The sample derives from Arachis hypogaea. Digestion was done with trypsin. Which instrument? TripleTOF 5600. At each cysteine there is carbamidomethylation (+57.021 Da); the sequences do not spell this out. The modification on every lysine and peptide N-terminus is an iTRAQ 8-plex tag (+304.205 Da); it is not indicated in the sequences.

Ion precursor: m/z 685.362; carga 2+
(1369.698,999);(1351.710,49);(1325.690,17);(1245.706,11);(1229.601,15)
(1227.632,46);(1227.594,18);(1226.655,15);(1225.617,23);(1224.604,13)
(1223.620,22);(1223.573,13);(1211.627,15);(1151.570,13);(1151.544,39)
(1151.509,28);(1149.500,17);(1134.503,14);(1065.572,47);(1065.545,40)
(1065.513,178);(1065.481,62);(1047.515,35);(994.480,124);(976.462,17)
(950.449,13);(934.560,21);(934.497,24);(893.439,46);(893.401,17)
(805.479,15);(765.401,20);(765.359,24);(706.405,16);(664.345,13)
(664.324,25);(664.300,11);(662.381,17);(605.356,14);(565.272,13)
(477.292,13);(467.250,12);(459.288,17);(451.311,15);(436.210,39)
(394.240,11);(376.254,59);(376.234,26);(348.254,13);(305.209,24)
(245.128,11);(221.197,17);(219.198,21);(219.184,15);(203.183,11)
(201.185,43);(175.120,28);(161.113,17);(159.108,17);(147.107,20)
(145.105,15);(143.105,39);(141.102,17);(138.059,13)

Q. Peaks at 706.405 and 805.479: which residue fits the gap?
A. Gap: 99.074 | Match: valine (V) | Residue mass: 99.068

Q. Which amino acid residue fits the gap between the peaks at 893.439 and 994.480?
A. The gap amounts to 101.041; the matching residue is threonine (T) at residue mass 101.048.

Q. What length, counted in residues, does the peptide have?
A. 10 residues long.

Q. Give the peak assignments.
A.
m/z 175.12: y1
m/z 436.21: y4
m/z 664.32: y6
m/z 765.36: y7
m/z 893.44: y8
m/z 994.48: y9
m/z 376.25: b1
m/z 477.29: b2
m/z 605.36: b3
m/z 706.41: b4
m/z 805.48: b5
m/z 934.50: b6
m/z 245.13: y2-NH3
m/z 976.46: y9-H2O
m/z 459.29: b2-H2O
m/z 348.25: a1

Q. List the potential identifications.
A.
1) ATQTVESSSR - 99%

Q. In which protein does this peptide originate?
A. Cytochrome b6 (Ahy_A09g043258, A0A445BHX3), residues 2 to 11; the same sequence is also encoded elsewhere (other genes: 5).

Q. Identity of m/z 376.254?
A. The peak at m/z 376.254 comes from b1, that is, the first residue (A), charge 1+.